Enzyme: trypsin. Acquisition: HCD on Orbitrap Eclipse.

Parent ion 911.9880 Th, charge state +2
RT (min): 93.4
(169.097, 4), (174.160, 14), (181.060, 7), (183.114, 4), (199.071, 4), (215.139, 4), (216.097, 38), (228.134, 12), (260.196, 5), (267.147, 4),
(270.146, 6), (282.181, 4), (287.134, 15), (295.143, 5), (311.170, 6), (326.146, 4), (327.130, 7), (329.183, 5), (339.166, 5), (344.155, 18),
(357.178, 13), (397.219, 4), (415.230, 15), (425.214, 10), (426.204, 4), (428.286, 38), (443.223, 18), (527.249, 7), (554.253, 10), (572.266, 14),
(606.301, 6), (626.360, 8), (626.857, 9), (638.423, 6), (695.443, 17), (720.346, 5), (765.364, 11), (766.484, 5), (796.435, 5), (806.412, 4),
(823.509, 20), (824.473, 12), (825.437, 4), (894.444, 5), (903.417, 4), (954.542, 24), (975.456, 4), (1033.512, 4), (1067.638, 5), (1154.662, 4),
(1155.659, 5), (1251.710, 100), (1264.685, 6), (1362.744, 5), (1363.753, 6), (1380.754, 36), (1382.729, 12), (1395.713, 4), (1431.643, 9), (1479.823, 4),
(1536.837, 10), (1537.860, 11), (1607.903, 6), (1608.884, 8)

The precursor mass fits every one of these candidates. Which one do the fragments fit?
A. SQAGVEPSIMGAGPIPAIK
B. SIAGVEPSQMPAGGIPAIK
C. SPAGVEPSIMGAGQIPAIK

Answer: A
Matched b and y ions: 19 for A, 6 for B and 3 for C.

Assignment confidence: high
Assignments:
ion	m/z
y13	1251.71
y4	428.29
b2	216.10
y14	1380.75
y10	954.54
y9	823.51
b5	443.22
b4	344.16
y7	695.44
a5	415.23
b3	287.13
b6	572.27
internal AGVE	357.18
internal AGV	228.13
y16	1536.84
b6-H2O	554.25
b5-H2O	425.21
y13++ iso1	626.86
y13++	626.36
b4-NH3	327.13
y14-H2O iso1	1363.75
y6	638.42
y12 iso1	1155.66
y11	1067.64
y14-H2O	1362.74
y8	766.48
y2	260.20
b4-H2O	326.15
internal PA	169.10
y15	1479.82
y12	1154.66
internal IPA	282.18
b2-NH3	199.07